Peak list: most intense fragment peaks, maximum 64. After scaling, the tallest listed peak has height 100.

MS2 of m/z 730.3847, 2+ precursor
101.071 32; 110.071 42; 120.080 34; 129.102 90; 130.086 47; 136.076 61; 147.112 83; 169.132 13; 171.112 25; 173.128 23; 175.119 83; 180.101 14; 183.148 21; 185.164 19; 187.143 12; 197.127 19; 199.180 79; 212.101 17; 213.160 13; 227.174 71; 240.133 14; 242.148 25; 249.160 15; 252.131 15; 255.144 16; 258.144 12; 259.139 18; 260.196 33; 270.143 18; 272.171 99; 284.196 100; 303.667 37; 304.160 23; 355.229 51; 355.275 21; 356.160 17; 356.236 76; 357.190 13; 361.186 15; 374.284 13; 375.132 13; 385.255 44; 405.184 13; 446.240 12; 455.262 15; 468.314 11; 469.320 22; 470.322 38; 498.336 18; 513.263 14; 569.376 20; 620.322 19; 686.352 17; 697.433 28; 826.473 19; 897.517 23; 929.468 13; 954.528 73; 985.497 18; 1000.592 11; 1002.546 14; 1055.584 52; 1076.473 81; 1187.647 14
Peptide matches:
* IGSM[+15.9949]TGAEQALLPR 90%
Modified residues: oxidation on M4
Chemical formula: C61H106N18O21S
Theoretical neutral mass: 1458.7501 Da
Cleavages seen: 12 of 13
Protein match: Anion exchange protein 2 (SLC4A2, P04920)
Protein positions: 241-254
Precursor neutral mass: 1458.755 Da
Order not shown by the fragments: I1-G2
Fragment annotation: y1 +R at 175.119 | y2 +P at 272.171 | y3 +L at 385.255 | y4 +L at 498.336 | y5 +A at 569.376 | y6 +Q at 697.433 | y7 +E at 826.473 | y8 +A at 897.517 | y9 +G at 954.528 | y10 +T at 1055.584 | b2 +IG at 171.112 | b3 +S at 258.144 | b4 +M[+15.9949] at 405.184 | y2-NH3 at 255.144 | b3-H2O at 240.133 | imm(Q) at 101.071

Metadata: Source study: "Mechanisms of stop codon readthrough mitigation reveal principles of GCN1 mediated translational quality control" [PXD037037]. Species listed for the study: Caenorhabditis elegans and Homo sapiens. The digesting enzyme was trypsin. The instrument in this experiment was Q Exactive HF; ions were fragmented by HCD.